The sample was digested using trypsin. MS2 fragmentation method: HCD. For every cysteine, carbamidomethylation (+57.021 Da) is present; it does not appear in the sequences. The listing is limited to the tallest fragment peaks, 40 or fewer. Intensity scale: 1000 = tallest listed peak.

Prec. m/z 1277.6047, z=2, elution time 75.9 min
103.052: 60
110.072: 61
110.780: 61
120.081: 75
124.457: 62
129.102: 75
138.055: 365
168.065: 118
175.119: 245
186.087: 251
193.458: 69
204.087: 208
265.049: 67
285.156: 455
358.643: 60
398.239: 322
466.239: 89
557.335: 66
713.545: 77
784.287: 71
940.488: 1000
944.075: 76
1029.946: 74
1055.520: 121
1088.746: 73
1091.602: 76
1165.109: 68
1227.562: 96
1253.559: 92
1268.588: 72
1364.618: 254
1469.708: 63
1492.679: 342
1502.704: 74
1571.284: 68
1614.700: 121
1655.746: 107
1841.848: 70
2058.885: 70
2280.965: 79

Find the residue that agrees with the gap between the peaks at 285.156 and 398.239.
Delta = 113.083; match: leucine or isoleucine (L/I) (residue mass 113.084).

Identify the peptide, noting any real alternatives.
  ANVIVTDWYGAHGDDPYTLQYR	very high

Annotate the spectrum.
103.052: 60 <n/a>
110.072: 61 <Imm-H>
110.780: 61 <n/a>
120.081: 75 <n/a>
124.457: 62 <n/a>
129.102: 75 <n/a>
138.055: 365 <n/a>
168.065: 118 <n/a>
175.119: 245 <y1>
186.087: 251 <b2>
193.458: 69 <n/a>
204.087: 208 <n/a>
265.049: 67 <n/a>
285.156: 455 <b3>
358.643: 60 <n/a>
398.239: 322 <b4>
466.239: 89 <y3>
557.335: 66 <n/a>
713.545: 77 <n/a>
784.287: 71 <n/a>
940.488: 1000 <y7>
944.075: 76 <n/a>
1029.946: 74 <n/a>
1055.520: 121 <y8>
1088.746: 73 <n/a>
1091.602: 76 <n/a>
1165.109: 68 <n/a>
1227.562: 96 <y10>
1253.559: 92 <n/a>
1268.588: 72 <precursor-18^2>
1364.618: 254 <y11>
1469.708: 63 <n/a>
1492.679: 342 <y13>
1502.704: 74 <n/a>
1571.284: 68 <n/a>
1614.700: 121 <b15>
1655.746: 107 <y14>
1841.848: 70 <n/a>
2058.885: 70 <n/a>
2280.965: 79 <n/a>